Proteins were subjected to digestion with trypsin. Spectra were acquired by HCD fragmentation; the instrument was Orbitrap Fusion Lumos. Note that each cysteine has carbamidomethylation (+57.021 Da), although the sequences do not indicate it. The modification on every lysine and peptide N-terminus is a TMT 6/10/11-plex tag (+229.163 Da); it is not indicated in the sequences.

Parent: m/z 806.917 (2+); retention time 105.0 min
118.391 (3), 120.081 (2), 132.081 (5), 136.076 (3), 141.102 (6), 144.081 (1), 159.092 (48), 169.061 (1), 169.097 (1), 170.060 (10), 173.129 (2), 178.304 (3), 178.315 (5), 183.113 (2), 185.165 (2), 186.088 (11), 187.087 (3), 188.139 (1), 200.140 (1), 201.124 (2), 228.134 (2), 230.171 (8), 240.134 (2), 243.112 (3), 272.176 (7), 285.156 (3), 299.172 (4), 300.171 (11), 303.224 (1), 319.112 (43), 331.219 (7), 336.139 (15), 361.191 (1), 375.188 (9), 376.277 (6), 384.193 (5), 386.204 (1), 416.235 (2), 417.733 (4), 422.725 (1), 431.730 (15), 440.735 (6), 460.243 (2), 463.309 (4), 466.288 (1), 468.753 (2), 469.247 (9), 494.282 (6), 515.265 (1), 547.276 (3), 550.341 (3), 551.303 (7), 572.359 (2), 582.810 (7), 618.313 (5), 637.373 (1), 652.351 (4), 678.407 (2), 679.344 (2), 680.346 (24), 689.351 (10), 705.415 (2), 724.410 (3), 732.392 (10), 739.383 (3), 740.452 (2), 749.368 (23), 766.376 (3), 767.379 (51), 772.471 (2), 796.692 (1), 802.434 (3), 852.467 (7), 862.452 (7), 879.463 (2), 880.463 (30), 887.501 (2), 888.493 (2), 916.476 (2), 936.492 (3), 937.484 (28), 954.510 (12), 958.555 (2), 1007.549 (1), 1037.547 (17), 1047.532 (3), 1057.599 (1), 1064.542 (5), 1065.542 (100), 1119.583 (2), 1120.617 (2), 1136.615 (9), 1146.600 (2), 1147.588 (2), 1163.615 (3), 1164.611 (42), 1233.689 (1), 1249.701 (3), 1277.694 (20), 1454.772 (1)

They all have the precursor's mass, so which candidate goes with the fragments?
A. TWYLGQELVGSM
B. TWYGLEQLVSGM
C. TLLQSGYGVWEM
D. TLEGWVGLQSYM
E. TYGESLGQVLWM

E, namely TYGESLGQVLWM. Count the b and y ions that match: 1 for A, 1 for B, 2 for C, 1 for D and 11 for E.

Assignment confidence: 0.99
Peak identities: {"immonium Y": 136.076, "immonium W": 159.092, "int. SL-CO": 173.129, "int. SL-H2O": 183.113, "int. GQ": 186.088, "int. QV-CO": 200.140, "int. SL": 201.124, "int. QV": 228.134, "intact tag": 230.171, "int. LW-CO": 272.176, "int. GQV": 285.156, "int. LGQ": 299.172, "int. LW": 300.171, "a1+": 303.224, "b1+": 331.219, "y2+": 336.139, "int. SLGQ": 386.204, "a2+": 466.288, "b2+": 494.282, "b3+": 551.303, "a4+": 652.351, "b4+": 680.346, "a5+": 739.383, "b5-H2O+": 749.368, "b5+": 767.379, "a6+": 852.467, "b6-H2O+": 862.452, "b6+": 880.463, "b7+": 937.484, "a8+": 1037.547, "b8-H2O+": 1047.532, "b8+": 1065.542, "a9+": 1136.615, "b9-H2O+": 1146.600, "b9-NH3+": 1147.588, "b9+": 1164.611, "a10+": 1249.701, "b10+": 1277.694}